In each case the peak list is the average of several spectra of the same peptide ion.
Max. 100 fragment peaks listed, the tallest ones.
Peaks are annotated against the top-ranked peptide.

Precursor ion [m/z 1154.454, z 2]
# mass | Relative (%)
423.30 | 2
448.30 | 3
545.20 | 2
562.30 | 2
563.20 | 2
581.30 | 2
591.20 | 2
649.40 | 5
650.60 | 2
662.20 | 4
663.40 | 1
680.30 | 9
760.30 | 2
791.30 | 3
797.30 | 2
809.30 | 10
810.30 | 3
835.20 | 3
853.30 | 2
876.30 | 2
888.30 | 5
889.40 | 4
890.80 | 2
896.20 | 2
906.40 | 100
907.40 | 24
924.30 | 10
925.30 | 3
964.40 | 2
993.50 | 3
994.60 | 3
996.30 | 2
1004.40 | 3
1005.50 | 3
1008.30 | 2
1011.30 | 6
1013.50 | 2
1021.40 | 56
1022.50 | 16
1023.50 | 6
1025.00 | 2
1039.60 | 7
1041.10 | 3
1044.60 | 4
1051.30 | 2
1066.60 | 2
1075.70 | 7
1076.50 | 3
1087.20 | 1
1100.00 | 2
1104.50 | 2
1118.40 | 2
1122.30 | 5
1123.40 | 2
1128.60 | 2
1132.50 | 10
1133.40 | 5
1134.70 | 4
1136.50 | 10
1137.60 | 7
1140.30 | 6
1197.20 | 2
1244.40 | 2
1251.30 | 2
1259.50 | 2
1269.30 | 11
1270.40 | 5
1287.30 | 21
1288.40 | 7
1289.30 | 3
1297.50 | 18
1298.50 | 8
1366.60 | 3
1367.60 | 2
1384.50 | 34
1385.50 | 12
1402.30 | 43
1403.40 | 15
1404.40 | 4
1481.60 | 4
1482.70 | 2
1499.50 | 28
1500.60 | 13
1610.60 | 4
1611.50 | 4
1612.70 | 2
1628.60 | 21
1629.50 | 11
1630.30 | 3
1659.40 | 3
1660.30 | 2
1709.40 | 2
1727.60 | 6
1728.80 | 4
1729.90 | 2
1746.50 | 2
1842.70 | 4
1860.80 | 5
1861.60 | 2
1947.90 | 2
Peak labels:
* 448.30 = y4
* 562.30 = y5 +N
* 906.40 = y8 +PC(+57.02)S
* 1021.40 = y9 +D
* 1297.50 = y11 +FE
* 1384.50 = y12 +S
* 1628.60 = y14 +ED
* 1727.60 = y15 +V
* 581.30 = b5
* 680.30 = b6 +V
* 924.30 = b8 +ED
* 1011.30 = b9 +S
* 1287.30 = b11 +FE
* 1402.30 = b12 +D
* 888.30 = y8-H2O
* 1004.40 = y9-NH3
* 1132.50 = y10-H2O
* 1366.60 = y12-H2O
* 1610.60 = y14-H2O
* 563.20 = b5-H2O
* 662.20 = b6-H2O
* 1140.30 = b10-H2O
* 1269.30 = b11-H2O
* 809.30 = b7 or y7
* 1499.50 = b13 or y13
* 907.40 = y8 iso1
* 925.30 = b8 iso1
* 1022.50 = y9 iso1
* 1270.40 = b11-H2O iso1
* 1288.40 = b11 iso1
* 1298.50 = y11 iso1
* 1385.50 = y12 iso1
* 1403.40 = b12 iso1
* 1629.50 = y14 iso1
First choice: ASC(+57.02)FDVEDSFEDPC(+57.02)SNSVDK
Estimated confidence: firm, 99%
PTMs: carbamidomethylation on C3 and carbamidomethylation on C14
Chemical formula: C94H138N24O40S2
Calculated mass: 2306.8944 Da
Matched intensity: 72%
Bond coverage: 8 of 19
Protein match: Mucin-5B (MUC5B, Q98UI9)
Organism: Gallus gallus
Order not fixed by the main ion series: A1-D5, E7-D8, F10-E11, P13-S15, S17-K20

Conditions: Sample: Gallus gallus. Fragmentation type: CID. Fragments were measured at unit resolution, so match them within 0.5 m/z.